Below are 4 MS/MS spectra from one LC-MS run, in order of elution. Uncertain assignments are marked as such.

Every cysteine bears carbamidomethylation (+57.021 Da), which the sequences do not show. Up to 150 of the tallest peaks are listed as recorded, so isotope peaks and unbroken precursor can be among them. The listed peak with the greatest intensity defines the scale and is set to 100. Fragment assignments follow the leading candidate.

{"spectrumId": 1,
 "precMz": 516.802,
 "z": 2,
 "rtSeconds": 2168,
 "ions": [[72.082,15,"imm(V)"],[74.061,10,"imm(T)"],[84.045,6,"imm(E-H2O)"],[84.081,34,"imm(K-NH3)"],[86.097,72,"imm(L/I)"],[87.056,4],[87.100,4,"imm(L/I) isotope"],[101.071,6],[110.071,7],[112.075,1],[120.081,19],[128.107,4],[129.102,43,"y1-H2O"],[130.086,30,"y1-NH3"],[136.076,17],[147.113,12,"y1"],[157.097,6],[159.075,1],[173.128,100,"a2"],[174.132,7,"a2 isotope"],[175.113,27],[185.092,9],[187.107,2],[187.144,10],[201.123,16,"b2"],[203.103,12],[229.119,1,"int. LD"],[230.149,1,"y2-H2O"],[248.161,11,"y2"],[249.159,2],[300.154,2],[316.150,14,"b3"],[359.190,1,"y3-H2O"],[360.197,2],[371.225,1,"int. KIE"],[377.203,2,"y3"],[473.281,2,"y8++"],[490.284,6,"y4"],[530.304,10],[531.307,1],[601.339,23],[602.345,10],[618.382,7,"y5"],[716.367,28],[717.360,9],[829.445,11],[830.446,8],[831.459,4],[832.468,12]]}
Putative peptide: SLDVKIETK (prob. 99%)
Theoretical neutral mass: 1031.5863 Da
Matched intensity: 62%
Protein's organism: Arabidopsis thaliana
Measured neutral mass: 1031.589 Da

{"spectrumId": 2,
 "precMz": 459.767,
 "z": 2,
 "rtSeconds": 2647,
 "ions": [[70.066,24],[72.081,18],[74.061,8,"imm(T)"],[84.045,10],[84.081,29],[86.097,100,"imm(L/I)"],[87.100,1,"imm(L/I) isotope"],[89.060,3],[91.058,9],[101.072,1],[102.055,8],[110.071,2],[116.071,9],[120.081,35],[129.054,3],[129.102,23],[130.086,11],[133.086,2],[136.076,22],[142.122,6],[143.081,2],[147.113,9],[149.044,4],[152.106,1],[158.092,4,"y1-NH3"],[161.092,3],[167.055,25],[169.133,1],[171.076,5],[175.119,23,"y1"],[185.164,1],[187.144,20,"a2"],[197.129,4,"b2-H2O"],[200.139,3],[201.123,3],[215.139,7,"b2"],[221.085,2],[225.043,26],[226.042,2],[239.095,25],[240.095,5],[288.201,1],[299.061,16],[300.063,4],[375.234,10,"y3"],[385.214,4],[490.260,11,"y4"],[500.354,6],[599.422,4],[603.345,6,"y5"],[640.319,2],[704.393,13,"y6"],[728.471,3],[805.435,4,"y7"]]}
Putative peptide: LTTLDISR (prob. 50%); else LTTLDLSR (prob. 45%)
The I/L forms fit the peaks equally well.
Measured neutral mass: 917.519 Da

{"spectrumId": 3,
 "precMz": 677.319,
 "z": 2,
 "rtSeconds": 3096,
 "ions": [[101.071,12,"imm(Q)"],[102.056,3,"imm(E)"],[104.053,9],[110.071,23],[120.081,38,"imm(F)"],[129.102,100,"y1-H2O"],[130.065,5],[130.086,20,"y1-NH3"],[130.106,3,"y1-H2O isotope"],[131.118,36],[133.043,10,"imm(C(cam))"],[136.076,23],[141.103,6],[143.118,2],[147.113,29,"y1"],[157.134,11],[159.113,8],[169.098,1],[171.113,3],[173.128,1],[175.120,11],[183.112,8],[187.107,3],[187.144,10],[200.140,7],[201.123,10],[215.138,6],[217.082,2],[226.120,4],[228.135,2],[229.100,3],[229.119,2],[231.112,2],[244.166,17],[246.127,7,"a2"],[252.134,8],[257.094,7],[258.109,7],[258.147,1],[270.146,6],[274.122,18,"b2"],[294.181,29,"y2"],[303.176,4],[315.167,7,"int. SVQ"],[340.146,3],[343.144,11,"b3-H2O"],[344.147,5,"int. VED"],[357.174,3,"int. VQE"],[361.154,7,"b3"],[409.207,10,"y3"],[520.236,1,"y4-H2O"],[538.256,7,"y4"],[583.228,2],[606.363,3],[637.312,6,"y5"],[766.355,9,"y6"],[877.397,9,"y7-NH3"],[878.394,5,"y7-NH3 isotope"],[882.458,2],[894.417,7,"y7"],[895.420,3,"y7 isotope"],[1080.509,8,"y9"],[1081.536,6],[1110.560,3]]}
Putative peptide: LCSVQEVEDFK (prob. 99%)
Theoretical neutral mass: 1352.6282 Da
Matched intensity: 58%
Measured neutral mass: 1352.623 Da

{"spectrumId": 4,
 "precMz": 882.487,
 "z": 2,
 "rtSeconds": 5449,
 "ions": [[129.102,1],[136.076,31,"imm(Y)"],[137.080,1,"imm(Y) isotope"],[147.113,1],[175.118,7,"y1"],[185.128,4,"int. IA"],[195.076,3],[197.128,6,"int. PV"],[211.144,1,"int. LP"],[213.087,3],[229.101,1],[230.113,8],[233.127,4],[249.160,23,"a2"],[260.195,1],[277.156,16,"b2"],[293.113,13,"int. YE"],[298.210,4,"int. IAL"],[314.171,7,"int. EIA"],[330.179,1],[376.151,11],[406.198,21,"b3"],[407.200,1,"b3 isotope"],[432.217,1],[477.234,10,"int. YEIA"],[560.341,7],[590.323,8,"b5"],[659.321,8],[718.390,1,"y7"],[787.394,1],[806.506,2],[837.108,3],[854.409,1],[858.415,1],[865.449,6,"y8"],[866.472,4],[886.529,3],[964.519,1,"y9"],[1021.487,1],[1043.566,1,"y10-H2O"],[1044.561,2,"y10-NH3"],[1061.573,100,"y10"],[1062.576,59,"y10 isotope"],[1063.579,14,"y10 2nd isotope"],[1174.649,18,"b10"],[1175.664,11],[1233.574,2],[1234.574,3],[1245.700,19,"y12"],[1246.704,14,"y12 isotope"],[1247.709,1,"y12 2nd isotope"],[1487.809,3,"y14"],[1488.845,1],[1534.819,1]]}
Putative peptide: LYEIALPVFQSLSAGR (prob. 99%)
Theoretical neutral mass: 1762.9618 Da
Matched intensity: 82%
Measured neutral mass: 1762.959 Da

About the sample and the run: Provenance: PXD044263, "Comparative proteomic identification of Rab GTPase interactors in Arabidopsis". Sample from Arabidopsis thaliana. The study sought candidate interactors of post-Golgi Rab GTPases in Arabidopsis roots. GFP-tagged RAB-A5c, RAB-A2a and RAB-G3f were pulled down with anti-GFP beads from crosslinked microsomes, with untagged wild-type Col-0 plants as control, about three replicates per line. Interactor lists were ranked by comparing the proteomes. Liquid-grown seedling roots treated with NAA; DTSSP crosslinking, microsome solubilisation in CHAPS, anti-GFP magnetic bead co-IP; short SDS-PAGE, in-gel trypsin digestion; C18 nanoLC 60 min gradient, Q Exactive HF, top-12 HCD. The sample: strain: Col-0; material: roots; treatment: naphthyl acetic acid; dose: 5 µM; time: 3 days after treatment (17 days growth); medium: 0.3x Murashige and Skoog, 1% sucrose, liquid; extract: anti-GFP co-immunoprecipitation of crosslinked microsomes. The protease used was trypsin.